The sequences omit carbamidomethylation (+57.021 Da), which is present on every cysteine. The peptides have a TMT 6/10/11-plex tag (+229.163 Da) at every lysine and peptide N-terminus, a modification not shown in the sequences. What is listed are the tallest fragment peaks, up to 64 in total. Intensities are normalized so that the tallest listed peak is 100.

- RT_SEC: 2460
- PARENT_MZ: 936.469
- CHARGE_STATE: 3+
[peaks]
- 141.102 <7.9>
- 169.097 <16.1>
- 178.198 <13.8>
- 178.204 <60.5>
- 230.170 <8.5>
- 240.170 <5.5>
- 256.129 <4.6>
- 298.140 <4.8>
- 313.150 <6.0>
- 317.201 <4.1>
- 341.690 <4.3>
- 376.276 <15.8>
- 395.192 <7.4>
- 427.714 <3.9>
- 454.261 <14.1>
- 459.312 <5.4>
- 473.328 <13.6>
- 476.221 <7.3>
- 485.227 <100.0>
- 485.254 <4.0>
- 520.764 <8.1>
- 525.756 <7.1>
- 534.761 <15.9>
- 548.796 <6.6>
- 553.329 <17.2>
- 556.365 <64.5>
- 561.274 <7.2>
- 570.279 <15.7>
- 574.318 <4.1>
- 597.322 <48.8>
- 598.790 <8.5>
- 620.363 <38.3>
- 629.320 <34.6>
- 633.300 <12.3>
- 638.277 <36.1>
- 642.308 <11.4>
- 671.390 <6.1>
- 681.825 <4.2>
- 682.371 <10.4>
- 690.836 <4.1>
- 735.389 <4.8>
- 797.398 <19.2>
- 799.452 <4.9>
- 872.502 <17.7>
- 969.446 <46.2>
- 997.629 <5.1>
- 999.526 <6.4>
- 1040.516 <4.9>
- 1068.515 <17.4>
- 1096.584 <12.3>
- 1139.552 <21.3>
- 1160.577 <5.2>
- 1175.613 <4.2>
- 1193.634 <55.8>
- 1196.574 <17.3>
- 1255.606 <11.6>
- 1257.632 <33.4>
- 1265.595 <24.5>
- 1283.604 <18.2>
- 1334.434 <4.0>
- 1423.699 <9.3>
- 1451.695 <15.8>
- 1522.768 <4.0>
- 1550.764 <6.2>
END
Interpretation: SHVEDGDVAGSPAVPPAEQDPM(+15.99)K
P(correct): 99%
Elemental formula: C114[13C]8H193N29[15N]2O42S | Calculated monoisotopic mass: 2806.3849 Da | Intensity explained: 86% | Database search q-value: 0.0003 | Precursor neutral mass: 2806.385 Da | Order taken from the database: P16-Q19, P21-M22
Annotation: 141.102 (int PA-CO), 169.097 (int PA), 230.170 (intact tag), 256.129 (int SPA), 298.140 (int PAE), 313.150 (int AGSP), 317.201 (b1), 341.690 (b4^2), 376.276 (y1), 395.192 (int PPAE), 427.714 (b6^2), 454.261 (b2), 459.312 (y2-CH4SO), 476.221 (b7-H2O^2), 485.227 (b7^2), 525.756 (b8-H2O^2), 534.761 (b8^2), 553.329 (b3), 556.365 (y3-CH4SO), 561.274 (b9-H2O^2), 570.279 (b9^2), 597.322 (y9-CH4SO^2), 598.790 (b10^2), 620.363 (y3), 629.320 (y9^2), 633.300 (b11-H2O^2), 638.277 (int PPAEQD), 642.308 (b11^2), 671.390 (y4-CH4SO), 681.825 (b12-H2O^2), 682.371 (b4), 690.836 (b12^2), 735.389 (y4), 797.398 (b5), 799.452 (y5-CH4SO), 969.446 (b7), 999.526 (y7-CH4SO), 1040.516 (a8), 1068.515 (b8), 1096.584 (y8-CH4SO), 1139.552 (b9), 1160.577 (y8), 1193.634 (y9-CH4SO), 1196.574 (b10), 1255.606 (a11), 1257.632 (y9), 1265.595 (b11-H2O), 1283.604 (b11), 1423.699 (a13), 1451.695 (b13), 1522.768 (a14), 1550.764 (b14)

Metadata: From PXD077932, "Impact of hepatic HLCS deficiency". Sample species: Mus musculus. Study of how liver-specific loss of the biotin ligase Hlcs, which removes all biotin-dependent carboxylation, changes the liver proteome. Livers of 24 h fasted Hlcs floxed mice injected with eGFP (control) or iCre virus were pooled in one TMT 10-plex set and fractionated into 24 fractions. Conditions of this sample: run type: fraction series; material: liver; genotype: Hlcs floxed; time: 24 h fasted; tmt mix: eGFP-injected control and iCre-injected Hlcs liver knockout; fraction: 8. Protein cleavage by trypsin. Setup: Orbitrap Fusion Lumos, HCD.